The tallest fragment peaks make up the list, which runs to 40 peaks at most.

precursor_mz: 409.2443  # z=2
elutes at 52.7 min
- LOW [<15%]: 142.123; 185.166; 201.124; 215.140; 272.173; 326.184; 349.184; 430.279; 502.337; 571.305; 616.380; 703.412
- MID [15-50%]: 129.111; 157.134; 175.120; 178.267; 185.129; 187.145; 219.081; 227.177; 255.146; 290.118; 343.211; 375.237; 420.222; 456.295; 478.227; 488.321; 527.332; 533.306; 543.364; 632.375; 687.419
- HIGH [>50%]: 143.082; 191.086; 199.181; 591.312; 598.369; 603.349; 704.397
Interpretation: LTDIVTR, very likely, 95%
Modifications: none
Explained intensity: 22%
Protein's organism: Rhizobium etli
Observed mass: 816.474 Da
Order not fixed by the main ion series: V5-T6
Annotation:
* 175.12 = y1
* 187.15 = a2
* 215.14 = b2
* 375.24 = y3
* 488.32 = y4
* 603.35 = y5
* 704.40 = y6
Looks chimeric with: SMAALAPR, 2+, precursor 408.73. Ions: b2 219.08, y2 272.17, b3 290.12, y3 343.21, y4 456.30, y5 527.33, y6 598.37

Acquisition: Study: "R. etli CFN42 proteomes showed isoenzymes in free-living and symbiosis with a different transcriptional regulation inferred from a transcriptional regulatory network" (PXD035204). Origin (species): Rhizobium etli CFN 42. Conditions of this sample: strain: CFN42; material: bacteroids from root nodules; setting: symbiosis with Phaseolus vulgaris; time: 18 days post-inoculation. The digesting enzyme was trypsin. The mass spectrometer used was LTQ, with HCD as the fragmentation method.